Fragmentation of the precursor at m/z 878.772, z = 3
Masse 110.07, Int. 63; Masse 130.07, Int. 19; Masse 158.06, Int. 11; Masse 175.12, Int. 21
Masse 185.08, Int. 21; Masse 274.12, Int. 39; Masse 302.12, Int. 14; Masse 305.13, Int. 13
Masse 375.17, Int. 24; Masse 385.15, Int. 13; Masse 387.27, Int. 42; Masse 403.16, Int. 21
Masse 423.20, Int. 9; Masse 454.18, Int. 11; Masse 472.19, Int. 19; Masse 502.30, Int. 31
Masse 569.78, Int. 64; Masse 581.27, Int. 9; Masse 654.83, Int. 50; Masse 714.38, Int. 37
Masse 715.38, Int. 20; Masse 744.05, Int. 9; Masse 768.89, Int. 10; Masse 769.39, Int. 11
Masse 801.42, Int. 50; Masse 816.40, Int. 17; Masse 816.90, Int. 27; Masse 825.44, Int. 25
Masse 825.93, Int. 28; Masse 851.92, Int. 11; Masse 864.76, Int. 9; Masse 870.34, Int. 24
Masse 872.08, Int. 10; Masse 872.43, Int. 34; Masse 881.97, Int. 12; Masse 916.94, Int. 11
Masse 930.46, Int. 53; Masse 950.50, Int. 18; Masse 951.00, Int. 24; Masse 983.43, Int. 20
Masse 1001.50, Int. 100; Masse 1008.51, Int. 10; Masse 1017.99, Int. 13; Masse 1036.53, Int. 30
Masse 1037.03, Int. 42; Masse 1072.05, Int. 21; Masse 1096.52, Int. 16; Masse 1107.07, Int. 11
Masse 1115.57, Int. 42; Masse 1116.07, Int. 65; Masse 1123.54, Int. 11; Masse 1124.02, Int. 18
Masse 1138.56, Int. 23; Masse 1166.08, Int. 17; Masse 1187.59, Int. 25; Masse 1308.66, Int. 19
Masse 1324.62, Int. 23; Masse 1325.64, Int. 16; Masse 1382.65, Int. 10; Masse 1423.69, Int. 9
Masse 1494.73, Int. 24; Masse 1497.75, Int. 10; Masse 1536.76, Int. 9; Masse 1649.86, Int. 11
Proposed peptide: [Acetyl]-NFTSAGDHIIIDGLHAESPDDLVR
Estimated confidence: secure
Runners-up: none close
Theoretical neutral mass: 2633.2722 Da
Share of listed intensity explained: 62%
Bonds covered: 18 of 23
Species: Homo sapiens
Peaks accounted for: 110.07 = Imm-H | 175.12 = y1 | 387.27 = y3 | 423.20 = int GDHI | 502.30 = y4 | 569.78 = y10(2+) | 654.83 = y12(2+) | 714.38 = y6 | 744.05 = y21(3+) | 768.89 = y14(2+) | 769.39 = y14(2+)+i | 801.42 = y7 | 825.44 = y15(2+) | 825.93 = y15(2+)+i | 881.97 = y16(2+) | 930.46 = y8 | 950.50 = y17(2+) | 951.00 = y17(2+)+i | 1001.50 = y9 | 1036.53 = y19(2+) | 1037.03 = y19(2+)+i | 1072.05 = y20(2+) | 1115.57 = y21(2+) | 1116.07 = y21(2+)+i | 1138.56 = y10 | 1166.08 = y22(2+) | 1308.66 = y12 | 1423.69 = y13 | 1536.76 = y14 | 1649.86 = y15

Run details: The sample was sourced from Homo sapiens. The digest was prepared with trypsin. Fragmentation mode: HCD.